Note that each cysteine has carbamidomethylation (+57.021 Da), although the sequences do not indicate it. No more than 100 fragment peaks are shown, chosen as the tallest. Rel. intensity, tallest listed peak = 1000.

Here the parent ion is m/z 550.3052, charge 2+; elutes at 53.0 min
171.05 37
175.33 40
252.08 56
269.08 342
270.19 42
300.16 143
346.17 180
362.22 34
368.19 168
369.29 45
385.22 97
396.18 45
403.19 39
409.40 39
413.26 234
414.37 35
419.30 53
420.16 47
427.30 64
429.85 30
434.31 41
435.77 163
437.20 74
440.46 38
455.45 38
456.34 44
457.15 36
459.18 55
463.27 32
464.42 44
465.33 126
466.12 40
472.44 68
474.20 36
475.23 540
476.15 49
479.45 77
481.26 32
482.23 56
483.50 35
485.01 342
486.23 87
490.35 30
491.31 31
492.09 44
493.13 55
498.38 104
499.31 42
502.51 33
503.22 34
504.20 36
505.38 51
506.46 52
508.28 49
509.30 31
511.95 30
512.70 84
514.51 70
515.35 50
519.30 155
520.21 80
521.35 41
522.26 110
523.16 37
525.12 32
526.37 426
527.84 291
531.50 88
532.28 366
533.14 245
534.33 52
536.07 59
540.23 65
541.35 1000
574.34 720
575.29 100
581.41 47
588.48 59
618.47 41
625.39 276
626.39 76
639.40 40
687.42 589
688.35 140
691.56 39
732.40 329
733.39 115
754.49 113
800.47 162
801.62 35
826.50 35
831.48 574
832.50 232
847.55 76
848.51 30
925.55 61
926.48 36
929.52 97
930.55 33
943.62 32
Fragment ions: 346.17 y3; 475.23 y4; 574.34 y5; 687.42 y6; 800.47 y7; 929.52 y8; 465.33 y8++; 171.05 b2; 300.16 b3; 413.26 b4; 526.37 b5; 625.39 b6; 754.49 b7; 925.55 b9; 508.28 b5-H2O; 385.22 a4; 498.38 a5; 541.35 p-H2O++; 414.37 b4 iso1; 476.15 y4 iso1; 575.29 y5 iso1; 626.39 b6 iso1; 688.35 y6 iso1; 801.62 y7 iso1; 926.48 b9 iso1; 930.55 y8 iso1
Possible peptides:
  VAEILVENGR | 99%
Elemental formula: C47H82N14O16
Calculated mass: 1098.6033 Da
Mass error: -6.8 ppm
Matched intensity: 46%
Bonds covered: 7 of 9
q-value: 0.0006

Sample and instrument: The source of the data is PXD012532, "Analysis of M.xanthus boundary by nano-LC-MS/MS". Biological source: Myxococcus xanthus DK 1622. Sample conditions: strain: DK1622; material: colony cells from interaction zone; medium: CTT agar (1.5%); pairing: wild type with wild type (non-boundary); genotype: wild type. The digest was prepared with trypsin. Instrument and fragmentation method: LTQ Orbitrap Velos, CID. The fragment scans are low resolution (about ±0.5 m/z).